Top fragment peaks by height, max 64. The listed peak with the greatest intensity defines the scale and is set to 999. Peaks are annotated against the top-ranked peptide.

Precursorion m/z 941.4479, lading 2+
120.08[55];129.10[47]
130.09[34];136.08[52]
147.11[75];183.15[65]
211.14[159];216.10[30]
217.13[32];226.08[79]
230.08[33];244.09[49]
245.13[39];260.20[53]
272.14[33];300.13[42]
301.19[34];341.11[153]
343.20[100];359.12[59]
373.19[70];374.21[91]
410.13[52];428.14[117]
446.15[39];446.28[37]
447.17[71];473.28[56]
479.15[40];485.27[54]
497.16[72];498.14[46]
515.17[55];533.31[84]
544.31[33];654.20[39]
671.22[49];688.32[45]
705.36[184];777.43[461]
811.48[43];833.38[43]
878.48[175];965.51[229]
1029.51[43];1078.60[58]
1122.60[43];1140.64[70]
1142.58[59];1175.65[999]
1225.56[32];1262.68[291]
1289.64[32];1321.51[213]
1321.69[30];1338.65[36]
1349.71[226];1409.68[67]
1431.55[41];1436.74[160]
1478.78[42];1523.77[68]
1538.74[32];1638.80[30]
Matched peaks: 147.11 y1; 260.20 y2; 446.28 y3; 533.31 y4; 777.43 y6; 878.48 y7; 965.51 y8; 1078.60 y9; 1175.65 y10; 1262.68 y11; 1349.71 y12; 1436.74 y13; 1523.77 y14; 1638.80 y15; 244.09 b2; 359.12 b3; 446.15 b4; 129.10 y1-H2O; 130.09 y1-NH3; 226.08 b2-H2O; 341.11 b3-H2O; 428.14 b4-H2O; 515.17 b5-H2O; 216.10 a2; 183.15 internal-PL-CO; 211.14 internal-PL; 217.13 internal-PF-CO; 230.08 internal-ND; 245.13 internal-PF; 120.08 imm F
Best candidate: ENDSSSSPLSTPFSWLK, 99%
Modified residues: none
Chemical formula: C83H124N20O30
Bond coverage: 14 of 16
Measured neutral mass: 1880.881 Da

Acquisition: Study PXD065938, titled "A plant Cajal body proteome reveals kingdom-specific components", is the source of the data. The specimen is from Nicotiana benthamiana. The sample: material: leaf nuclear fractions and isolated Cajal bodies; extract: fluorescence-activated sorted nuclei and particles, crosslink reversed; method: label-free, Orbitrap Exploris 480, top20 HCD; pooled peak list. Protease used: trypsin. Charge deconvolution was applied to those fragments whose charge was readable.